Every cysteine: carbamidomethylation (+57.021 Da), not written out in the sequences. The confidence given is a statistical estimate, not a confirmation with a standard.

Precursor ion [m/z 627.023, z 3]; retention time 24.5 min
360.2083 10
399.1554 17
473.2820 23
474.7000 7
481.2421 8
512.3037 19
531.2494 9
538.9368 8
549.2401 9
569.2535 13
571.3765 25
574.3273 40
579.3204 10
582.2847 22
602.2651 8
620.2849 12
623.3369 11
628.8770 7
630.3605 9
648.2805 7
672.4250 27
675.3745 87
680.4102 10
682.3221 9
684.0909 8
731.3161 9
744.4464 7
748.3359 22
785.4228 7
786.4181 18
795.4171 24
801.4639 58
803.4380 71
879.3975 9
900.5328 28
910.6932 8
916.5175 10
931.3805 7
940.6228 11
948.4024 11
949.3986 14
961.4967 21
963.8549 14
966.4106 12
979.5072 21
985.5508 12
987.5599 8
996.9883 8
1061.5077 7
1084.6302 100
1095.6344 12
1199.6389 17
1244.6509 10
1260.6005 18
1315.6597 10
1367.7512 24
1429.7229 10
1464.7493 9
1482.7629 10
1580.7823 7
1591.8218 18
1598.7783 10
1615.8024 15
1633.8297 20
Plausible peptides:
1. ILAVDPADPSVETPITIK (99%)
PTMs: none
Chemical formula: C85H143N19O28
Explained intensity: 43%
Bonds covered: 9 of 17
Order taken from the database: I1-V4, P6-A7, P14-K18
Ion assignments: 1084.6302 -> y10, 675.3745 -> y13-H2O^2, 801.4639 -> y7, 900.5328 -> y8, 672.4250 -> y6, 571.3765 -> y5, 795.4171 -> b8, 1367.7512 -> y13, 979.5072 -> b10, 961.4967 -> b10-H2O, 512.3037 -> b5, 1199.6389 -> y11, 1482.7629 -> y14, 1464.7493 -> y14-H2O, 987.5599 -> y9

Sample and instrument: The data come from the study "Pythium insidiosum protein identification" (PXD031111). Source organism: Pythium sp. PV So7. Conditions of this sample: strain: Pi-S; material: cell-free culture filtrate; medium: Sabouraud dextrose broth; time: 7 days; treatment: 37 °C (body temperature). Enzymatic digestion was performed using trypsin. Acquisition was done on Bruker Daltonics micrOTOF series.